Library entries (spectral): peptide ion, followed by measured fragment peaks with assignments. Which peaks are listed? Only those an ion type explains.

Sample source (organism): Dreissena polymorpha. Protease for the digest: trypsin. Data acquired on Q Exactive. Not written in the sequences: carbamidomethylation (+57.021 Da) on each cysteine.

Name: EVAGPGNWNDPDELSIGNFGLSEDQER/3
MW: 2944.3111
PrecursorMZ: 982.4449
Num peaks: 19
213.087 9 int DP
282.145 10 b3-H2O
342.130 18 int PDE
432.220 36 y3
455.214 10 int PDEL
547.245 17 y4
676.289 14 y5
684.273 17 int PGNWND
763.319 55 y6
876.406 20 y7
933.427 100 y8
1040.446 19 b10
1080.496 32 y9
1194.536 29 y10
1251.562 97 y11
1364.637 17 y12
1381.560 9 b13
1434.652 10 y13-NH3
1451.680 23 y13
Estimated probability: 99%

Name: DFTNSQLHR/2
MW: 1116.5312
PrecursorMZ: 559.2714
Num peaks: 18
86.097 4 imm(L/I)
88.040 2 a1
110.071 100 imm(H)
112.087 2 imm(R-NH3)
120.080 16 imm(F)
175.119 23 y1
235.107 35 a2
263.102 7 b2
312.175 7 y2
419.713 2 y7-NH3++
425.260 6 y3
428.224 2 y7++
550.260 5 precursor-H2O++
553.318 4 y4
640.351 11 y5
754.391 12 y6
838.413 3 y7-NH3
855.435 16 y7
Estimated probability: 99%

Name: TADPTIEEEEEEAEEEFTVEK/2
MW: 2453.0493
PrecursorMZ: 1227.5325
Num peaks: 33
171.113 26 int PT-CO
181.097 58 int PT-H2O
199.108 55 int PT
258.145 32 y2-H2O
259.092 30 int EE
276.156 34 y2
288.118 47 b3
294.181 57 int PTI-H2O
296.123 53 int DPT-H2O
312.192 27 int PTI
314.135 38 int DPT
375.223 27 y3
388.135 27 int EEE
441.235 38 int PTIE
468.209 43 b5-H2O
476.271 58 y4
486.219 31 b5
570.274 26 int PTIEE
581.296 51 b6-H2O
599.302 55 b6
623.337 44 y5
728.344 31 b7
752.380 39 y6
881.426 36 y7
1010.469 42 y8
1081.507 63 y9
1210.541 54 y10
1339.600 44 y11
1468.634 50 y12
1597.679 49 y13
1726.719 58 y14
1837.768 39 y15-H2O
1855.770 100 y15
Estimated probability: 99%

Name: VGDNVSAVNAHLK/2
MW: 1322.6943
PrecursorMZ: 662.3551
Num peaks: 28
110.072 12 imm(H)
129.102 21 a2
130.086 3 y1-NH3
147.113 7 y1
157.097 7 b2
186.124 10 int NV-CO
214.118 7 int NV
230.077 12 int DN
251.149 7 int HL
260.197 8 y2
272.125 9 b3
287.099 14 int GDN
301.152 7 int NVS
358.171 15 a4
369.140 11 b4-NH3
386.166 24 b4
397.258 17 y3
457.239 9 a5
468.209 3 b5-NH3
468.294 8 y4
485.232 12 b5
582.336 19 y5
681.407 14 y6
752.441 22 y7
822.446 3 y8-NH3
839.473 100 y8
938.535 11 y9
1224.639 4 y12
Estimated probability: 99%